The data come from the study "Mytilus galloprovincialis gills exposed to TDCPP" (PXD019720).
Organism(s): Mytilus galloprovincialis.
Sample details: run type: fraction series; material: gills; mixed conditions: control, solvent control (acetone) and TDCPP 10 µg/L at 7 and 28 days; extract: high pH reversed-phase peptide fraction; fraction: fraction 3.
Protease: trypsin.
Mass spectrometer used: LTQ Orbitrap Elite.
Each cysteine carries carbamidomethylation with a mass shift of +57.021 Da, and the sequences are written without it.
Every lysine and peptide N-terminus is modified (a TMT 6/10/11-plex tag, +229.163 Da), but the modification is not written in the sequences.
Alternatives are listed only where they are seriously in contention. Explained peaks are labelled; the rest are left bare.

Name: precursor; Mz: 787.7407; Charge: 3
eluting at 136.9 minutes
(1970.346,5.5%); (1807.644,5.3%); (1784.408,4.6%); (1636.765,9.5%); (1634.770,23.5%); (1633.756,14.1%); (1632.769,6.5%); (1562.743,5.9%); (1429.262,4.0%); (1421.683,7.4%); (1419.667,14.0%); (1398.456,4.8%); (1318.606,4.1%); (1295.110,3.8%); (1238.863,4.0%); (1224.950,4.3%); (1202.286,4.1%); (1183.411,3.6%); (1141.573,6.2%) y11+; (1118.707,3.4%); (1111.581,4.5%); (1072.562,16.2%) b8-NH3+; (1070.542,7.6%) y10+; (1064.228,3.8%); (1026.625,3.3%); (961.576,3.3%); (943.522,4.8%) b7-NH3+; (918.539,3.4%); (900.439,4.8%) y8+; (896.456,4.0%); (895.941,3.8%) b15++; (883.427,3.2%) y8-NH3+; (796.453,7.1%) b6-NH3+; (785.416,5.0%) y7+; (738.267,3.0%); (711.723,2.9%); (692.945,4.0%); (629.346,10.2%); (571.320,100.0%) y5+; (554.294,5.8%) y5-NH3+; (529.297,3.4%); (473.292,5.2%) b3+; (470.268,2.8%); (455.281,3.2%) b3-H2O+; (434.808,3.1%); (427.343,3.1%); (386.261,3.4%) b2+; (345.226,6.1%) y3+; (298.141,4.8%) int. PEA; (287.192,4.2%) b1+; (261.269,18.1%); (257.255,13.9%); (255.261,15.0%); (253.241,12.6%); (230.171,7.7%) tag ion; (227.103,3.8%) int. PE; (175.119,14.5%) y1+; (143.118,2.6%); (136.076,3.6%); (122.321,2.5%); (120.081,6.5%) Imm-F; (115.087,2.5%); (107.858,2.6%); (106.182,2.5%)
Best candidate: GVSPSRFEMAAVDVDPEAVR, 0.99
PTMs: only the fixed ones | Protein: Rootletin (MGAL_10B030738, A0A8B6DTX0) | Location: 1549-1568 | Protein's organism: Mytilus galloprovincialis | Observed mass: 2360.200 Da | Order taken from the database: P4-M9, A11-V12, V14-D15, P16-E17, A18-V19